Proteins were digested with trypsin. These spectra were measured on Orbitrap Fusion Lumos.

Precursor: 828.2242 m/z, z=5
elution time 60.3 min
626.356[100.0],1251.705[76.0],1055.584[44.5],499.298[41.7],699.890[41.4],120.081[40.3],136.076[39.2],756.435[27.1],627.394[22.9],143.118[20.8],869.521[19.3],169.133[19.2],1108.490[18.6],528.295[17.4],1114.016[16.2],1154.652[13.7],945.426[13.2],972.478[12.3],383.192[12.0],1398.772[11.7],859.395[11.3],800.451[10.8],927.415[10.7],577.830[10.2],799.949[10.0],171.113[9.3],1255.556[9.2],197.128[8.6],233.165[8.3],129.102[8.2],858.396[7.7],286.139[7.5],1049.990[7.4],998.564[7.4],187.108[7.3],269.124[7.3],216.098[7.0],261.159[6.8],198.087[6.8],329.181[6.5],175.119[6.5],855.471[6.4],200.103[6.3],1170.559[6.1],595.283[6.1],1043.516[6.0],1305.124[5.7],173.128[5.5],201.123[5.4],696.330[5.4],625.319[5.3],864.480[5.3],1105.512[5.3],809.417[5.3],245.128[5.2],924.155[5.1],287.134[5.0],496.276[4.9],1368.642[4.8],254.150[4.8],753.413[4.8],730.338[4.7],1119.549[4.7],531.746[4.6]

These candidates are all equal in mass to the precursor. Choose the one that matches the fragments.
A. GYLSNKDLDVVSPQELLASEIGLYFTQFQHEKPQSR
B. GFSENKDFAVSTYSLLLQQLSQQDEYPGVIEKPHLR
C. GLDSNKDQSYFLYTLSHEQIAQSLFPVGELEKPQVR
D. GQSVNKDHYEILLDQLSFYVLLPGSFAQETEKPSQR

C fits best.

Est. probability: 0.99
Interpreted peaks:
Imm-F: 120.081
Imm-Y: 136.076
a2: 143.118
internal PV-CO: 169.133
b2: 171.113
internal LS-CO: 173.128
y1: 175.119
internal PV: 197.128
internal QS-H2O: 198.087
internal AQ: 200.103
internal LS: 201.123
internal QS: 216.098
internal FL-CO: 233.165
internal FP: 245.128
internal PVG: 254.150
internal FL: 261.159
internal AQS-H2O: 269.124
b3: 286.139
internal AQS: 287.134
internal QSL: 329.181
internal PVGE: 383.192
internal PVGEL: 496.276
y4: 499.298
y9^2: 528.295
y10^2: 577.830
internal PVGELE: 625.319
y11^2: 626.356
y5: 627.394
y12^2: 699.890
b7: 730.338
y6: 756.435
y14^2: 799.949
y14^2+i: 800.451
y15-NH3^2: 855.471
b8: 858.396
y7: 869.521
b9-H2O: 927.415
b9: 945.426
y8: 998.564
b18^2: 1049.990
y9: 1055.584
b19-NH3^2: 1105.512
b10: 1108.490
b19^2: 1114.016
y10: 1154.652
b20^2: 1170.559
y11: 1251.705
b11: 1255.556
b12: 1368.642
y12: 1398.772